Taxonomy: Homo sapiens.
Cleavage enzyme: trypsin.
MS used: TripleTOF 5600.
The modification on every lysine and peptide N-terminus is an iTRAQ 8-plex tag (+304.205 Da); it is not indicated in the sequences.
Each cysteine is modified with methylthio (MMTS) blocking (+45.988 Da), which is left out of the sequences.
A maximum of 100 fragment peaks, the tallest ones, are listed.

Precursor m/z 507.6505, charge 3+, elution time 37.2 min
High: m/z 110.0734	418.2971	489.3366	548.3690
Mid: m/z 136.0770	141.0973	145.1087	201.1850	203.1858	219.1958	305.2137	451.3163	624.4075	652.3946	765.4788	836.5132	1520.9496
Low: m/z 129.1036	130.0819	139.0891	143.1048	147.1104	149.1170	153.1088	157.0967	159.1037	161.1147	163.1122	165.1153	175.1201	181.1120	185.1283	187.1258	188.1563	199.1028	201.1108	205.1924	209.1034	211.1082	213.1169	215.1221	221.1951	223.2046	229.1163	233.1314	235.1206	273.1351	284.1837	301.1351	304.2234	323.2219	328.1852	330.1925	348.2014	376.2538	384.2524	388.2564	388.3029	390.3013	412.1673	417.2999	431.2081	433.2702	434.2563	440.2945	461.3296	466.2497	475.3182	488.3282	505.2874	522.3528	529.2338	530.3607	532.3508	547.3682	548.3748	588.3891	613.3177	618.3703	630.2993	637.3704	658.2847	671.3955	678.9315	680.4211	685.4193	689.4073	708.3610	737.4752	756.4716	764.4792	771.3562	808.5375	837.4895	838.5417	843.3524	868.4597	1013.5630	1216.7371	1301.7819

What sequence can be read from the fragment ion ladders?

The neutral mass of the precursor (m/z 507.6505, 3+) is 1519.930 Da.

Start at 19.018 (water plus a proton) and follow the y series from the C-terminus:
y1 451.3163: +432.2985 = K(+304.21)
y2 548.3690: +97.0527 = P
y3 685.4193: +137.0503 = H
y4 756.4716: +71.0523 = A
MH+ minus the last y ion: 764.47 = a gap, left open

b ladder as read from the N-terminus, with a proton (1.007) as the base:
b1 418.2971: +417.2898 = L/I with the terminal +304.21
b2 489.3366: +71.0395 = A
b3 652.3946: +163.0580 = Y
b4 765.4788: +113.0842 = L/I
b5 836.5132: +71.0344 = A
Gap from the last b ion to MH+ - H2O: 666.41 = a gap, left open

Peptide: LAYIAHPK | calculated mass: 1519.934 Da. The ladders do not distinguish L from I.

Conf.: high, 99%
Assigned peaks:
y1	451.3163
y2	548.3690
y3	685.4193
y4	756.4716
b1	418.2971
b2	489.3366
b3	652.3946
b4	765.4788
b5	836.5132
y2-18	530.3607
a1	390.3013
a3	624.4075
int. IA	185.1283
int. AH	209.1034
imm(H)	110.0734
imm(Y)	136.0770
cleaved tag	305.2137